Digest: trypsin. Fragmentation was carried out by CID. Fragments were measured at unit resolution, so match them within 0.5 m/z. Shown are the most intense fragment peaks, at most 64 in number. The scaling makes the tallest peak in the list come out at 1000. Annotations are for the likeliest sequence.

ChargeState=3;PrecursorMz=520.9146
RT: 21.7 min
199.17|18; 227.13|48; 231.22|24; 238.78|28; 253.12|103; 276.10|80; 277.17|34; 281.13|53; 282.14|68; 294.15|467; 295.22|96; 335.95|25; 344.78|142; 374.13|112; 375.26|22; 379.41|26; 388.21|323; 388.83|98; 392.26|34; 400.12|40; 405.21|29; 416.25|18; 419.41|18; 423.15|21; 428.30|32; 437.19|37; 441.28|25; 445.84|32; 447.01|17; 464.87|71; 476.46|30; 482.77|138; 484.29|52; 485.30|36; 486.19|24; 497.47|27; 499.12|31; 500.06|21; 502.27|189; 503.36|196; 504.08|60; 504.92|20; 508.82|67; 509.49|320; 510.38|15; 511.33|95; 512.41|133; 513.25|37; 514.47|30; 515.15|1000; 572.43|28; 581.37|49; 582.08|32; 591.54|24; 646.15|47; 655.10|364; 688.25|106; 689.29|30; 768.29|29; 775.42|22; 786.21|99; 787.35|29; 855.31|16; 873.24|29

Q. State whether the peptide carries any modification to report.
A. No.

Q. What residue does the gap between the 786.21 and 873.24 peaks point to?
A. The spacing of 87.03 matches serine (S), whose residue mass is 87.03.

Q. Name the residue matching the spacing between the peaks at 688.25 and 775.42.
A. Measured gap 87.17 versus residue mass 87.03: a match to serine (S).

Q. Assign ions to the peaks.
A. {"688.25": "y6", "344.78": "y6++", "775.42": "y7", "388.21": "y7++", "445.84": "y8++", "581.37": "y11++", "655.10": "y12++", "482.77": "y13+++", "253.12": "b2", "400.12": "b3", "786.21": "b7", "873.24": "b8", "515.15": "precursor-H2O+++", "689.29": "y6 iso1", "787.35": "b7 iso1"}

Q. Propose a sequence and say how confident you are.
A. DHFIGTDSPDNSKK [very strong]